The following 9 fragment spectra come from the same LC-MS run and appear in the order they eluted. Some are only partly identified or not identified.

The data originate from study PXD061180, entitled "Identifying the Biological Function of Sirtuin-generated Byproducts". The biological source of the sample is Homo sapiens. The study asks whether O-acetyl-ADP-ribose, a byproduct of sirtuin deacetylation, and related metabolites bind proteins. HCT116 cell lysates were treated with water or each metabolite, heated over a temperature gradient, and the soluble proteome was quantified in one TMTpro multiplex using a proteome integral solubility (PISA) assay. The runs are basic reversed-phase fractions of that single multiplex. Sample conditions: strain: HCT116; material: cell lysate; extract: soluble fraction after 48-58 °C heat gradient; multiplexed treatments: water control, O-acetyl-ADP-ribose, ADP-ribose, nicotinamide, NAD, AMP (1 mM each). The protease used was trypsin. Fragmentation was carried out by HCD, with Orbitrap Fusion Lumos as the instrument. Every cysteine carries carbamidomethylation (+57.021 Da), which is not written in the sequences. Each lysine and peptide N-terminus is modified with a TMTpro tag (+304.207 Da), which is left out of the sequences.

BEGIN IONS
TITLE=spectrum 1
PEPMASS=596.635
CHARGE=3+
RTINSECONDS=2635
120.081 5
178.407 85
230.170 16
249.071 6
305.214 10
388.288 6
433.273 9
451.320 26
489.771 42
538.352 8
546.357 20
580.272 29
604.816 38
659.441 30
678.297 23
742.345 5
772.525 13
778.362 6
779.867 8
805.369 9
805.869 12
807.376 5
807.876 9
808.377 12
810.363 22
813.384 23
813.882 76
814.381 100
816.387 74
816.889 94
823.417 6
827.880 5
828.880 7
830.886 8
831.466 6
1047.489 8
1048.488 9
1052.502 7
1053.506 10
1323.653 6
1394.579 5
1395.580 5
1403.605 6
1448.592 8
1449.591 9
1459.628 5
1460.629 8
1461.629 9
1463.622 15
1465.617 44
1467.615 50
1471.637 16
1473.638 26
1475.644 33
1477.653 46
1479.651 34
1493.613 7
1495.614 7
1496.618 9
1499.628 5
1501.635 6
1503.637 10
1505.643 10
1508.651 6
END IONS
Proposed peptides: unknown

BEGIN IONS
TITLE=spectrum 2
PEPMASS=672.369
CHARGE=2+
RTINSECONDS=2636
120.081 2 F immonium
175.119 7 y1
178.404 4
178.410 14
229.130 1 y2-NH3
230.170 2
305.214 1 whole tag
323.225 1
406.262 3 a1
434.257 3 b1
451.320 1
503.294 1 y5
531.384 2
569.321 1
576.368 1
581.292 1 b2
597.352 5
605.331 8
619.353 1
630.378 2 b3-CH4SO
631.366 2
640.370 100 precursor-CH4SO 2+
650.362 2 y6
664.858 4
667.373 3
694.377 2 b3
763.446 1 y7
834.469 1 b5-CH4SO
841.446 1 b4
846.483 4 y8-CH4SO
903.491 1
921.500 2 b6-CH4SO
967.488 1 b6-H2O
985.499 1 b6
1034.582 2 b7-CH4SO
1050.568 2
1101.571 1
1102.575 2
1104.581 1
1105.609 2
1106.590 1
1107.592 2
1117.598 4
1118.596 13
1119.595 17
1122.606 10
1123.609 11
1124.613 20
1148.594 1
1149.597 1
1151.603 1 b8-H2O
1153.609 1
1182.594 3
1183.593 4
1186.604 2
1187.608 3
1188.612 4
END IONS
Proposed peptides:
1. EM[Oxidation]LFGSLAR (prob. 90%)

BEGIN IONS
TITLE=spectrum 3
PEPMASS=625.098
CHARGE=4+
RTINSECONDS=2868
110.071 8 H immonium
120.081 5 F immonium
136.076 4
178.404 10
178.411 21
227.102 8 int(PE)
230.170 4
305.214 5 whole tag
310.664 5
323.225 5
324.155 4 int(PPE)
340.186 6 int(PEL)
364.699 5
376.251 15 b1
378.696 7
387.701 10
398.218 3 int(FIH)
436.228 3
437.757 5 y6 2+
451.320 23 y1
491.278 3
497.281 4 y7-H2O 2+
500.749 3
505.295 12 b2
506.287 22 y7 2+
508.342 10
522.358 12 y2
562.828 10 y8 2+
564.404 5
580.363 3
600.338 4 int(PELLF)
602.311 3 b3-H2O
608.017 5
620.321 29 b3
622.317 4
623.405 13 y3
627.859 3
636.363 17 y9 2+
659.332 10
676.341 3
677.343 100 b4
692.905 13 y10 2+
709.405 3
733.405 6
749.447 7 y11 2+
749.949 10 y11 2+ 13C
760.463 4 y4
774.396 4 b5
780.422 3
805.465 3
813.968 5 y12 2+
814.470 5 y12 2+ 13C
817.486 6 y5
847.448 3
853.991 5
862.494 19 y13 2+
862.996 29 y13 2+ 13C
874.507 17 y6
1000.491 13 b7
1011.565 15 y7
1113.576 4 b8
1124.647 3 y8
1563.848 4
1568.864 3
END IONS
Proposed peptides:
1. AEDGPPELLFIHGGHTAK (prob. 99%)

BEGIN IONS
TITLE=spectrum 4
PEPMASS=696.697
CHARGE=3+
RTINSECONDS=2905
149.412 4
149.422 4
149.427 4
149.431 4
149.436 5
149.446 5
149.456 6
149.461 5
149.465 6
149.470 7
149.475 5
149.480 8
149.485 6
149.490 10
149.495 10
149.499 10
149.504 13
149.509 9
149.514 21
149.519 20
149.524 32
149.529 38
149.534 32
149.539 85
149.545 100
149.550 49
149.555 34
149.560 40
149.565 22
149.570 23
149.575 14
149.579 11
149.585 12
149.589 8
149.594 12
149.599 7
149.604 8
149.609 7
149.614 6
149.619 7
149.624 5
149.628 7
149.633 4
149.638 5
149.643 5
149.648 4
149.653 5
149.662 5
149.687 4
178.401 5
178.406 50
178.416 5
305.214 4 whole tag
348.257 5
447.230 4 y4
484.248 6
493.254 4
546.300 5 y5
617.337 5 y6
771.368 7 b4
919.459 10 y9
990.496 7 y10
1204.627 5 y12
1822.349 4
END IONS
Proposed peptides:
1. DFM[Oxidation]GITLASSQAVSNAR (prob. 75%)

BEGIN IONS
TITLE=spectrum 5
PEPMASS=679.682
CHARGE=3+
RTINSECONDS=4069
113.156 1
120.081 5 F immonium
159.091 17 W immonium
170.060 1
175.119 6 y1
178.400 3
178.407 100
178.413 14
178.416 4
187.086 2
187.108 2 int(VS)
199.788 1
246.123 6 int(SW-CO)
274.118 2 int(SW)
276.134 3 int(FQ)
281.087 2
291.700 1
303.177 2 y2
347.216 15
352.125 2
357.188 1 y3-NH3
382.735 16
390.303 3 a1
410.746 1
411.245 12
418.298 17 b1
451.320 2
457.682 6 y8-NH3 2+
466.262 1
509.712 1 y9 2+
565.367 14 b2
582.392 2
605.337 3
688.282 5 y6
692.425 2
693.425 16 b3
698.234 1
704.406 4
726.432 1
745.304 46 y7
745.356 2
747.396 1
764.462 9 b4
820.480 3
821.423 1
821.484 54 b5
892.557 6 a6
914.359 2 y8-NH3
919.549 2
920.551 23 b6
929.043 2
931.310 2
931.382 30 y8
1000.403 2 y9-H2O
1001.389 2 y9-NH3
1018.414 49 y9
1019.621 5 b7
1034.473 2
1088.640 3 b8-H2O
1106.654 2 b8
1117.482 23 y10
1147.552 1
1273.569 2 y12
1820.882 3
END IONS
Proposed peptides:
1. IFQAGVVSWGD[Dehydrated]GCAQR (prob. 85%)

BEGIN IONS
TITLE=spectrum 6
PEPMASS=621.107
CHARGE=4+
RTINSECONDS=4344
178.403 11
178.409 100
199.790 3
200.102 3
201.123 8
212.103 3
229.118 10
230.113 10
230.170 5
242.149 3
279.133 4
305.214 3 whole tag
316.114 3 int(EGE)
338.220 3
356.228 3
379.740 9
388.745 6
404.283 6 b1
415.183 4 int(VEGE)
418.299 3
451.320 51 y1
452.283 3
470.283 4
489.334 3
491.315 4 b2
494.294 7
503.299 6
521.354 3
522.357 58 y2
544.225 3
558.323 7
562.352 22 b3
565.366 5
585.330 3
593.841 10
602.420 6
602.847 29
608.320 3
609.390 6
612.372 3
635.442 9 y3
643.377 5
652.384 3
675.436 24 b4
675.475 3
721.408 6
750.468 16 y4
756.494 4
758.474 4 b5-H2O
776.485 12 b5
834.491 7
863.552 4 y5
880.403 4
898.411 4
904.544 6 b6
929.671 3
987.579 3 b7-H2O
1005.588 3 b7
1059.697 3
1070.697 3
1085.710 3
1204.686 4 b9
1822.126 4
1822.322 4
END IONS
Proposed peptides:
1. VSALTQTQAVEGEIDLAK (prob. 99%)

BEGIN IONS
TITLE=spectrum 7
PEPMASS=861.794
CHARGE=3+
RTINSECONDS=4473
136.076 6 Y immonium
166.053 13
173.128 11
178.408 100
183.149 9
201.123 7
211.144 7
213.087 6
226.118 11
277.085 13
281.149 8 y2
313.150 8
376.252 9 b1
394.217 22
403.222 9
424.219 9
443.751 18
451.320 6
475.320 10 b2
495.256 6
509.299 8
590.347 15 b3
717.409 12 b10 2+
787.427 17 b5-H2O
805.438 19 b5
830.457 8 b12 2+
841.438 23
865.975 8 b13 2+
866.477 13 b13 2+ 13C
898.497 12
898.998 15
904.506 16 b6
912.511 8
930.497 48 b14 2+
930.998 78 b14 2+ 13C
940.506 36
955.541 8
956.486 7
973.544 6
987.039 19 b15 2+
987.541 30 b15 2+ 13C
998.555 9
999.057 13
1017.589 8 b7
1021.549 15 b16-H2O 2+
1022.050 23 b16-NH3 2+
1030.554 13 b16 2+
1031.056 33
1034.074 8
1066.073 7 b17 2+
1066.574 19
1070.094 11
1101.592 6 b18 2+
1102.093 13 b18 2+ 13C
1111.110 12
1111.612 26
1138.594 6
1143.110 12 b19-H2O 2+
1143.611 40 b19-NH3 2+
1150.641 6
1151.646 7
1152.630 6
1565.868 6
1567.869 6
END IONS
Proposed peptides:
1. AVDQSVLLM[Oxidation]RPEAELSAATVY (prob. 99%)

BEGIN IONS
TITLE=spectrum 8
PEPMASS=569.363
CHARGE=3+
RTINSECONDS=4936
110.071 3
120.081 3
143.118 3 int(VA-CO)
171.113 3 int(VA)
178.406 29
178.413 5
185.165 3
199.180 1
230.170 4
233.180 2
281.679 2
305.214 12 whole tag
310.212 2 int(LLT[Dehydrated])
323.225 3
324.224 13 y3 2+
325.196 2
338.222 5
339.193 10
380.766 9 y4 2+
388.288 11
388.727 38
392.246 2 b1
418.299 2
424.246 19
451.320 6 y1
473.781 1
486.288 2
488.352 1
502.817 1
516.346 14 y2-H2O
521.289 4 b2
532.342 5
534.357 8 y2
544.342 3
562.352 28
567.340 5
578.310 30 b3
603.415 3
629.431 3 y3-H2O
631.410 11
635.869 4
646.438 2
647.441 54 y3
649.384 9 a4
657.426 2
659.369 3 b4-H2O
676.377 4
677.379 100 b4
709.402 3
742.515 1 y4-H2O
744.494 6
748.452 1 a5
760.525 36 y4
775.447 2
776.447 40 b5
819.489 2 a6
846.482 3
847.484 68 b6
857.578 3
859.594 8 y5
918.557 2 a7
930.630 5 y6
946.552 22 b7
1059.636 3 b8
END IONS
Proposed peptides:
1. SEGVVAVLLT[Dehydrated]K (prob. 90%)

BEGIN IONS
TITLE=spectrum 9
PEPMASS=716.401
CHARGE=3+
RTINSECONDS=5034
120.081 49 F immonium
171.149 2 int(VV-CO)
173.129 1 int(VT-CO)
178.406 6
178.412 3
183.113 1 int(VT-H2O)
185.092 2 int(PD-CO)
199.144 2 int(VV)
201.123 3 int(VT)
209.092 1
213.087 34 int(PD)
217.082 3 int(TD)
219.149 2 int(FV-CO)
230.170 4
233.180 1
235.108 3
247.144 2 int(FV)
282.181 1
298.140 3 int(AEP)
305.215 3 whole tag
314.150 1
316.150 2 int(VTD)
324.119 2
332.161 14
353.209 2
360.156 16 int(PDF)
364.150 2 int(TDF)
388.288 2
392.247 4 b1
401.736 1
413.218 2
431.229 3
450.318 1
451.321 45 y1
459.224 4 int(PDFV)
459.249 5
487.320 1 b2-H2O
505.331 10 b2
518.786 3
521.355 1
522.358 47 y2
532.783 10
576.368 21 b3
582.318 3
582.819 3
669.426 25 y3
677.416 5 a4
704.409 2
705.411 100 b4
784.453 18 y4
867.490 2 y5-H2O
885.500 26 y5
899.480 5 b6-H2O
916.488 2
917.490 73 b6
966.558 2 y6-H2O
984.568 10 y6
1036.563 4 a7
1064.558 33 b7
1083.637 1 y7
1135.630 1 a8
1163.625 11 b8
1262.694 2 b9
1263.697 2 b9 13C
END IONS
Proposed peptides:
1. SLAEPDFVVTDFAK (prob. 99%)